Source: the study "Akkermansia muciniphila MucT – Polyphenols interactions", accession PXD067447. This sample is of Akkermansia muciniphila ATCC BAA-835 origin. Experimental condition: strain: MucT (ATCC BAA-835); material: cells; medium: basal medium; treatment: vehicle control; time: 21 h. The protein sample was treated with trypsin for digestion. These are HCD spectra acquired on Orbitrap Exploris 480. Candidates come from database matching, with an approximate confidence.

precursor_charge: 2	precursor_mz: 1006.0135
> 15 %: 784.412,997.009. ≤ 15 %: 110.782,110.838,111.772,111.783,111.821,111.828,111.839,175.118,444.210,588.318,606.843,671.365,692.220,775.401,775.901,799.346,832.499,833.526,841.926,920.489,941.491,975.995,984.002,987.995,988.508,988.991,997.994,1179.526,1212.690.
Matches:
  EAKDPEEHKDRTVISTR: 90%
Molecular formula: C83H139N27O31; Calculated monoisotopic mass: 2010.0130 Da; Explained intensity: 76%; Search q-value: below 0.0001; Taxon: Akkermansia muciniphila; Observed mass: 2010.012 Da; Stretches of unproven order: A2-K3, P5-E6, H8-D10, R11-T16
Peak assignments: 175.118 y1, 444.210 b4, 606.843 y10^2+, 671.365 y11^2+, 775.401 y13-18^2+, 775.901 y13-17^2+, 784.412 y13^2+, 799.346 b7, 832.499 y7, 841.926 y14^2+, 941.491 y16^2+, 997.009 parent-18^2+, 1179.526 b10, 1212.690 y10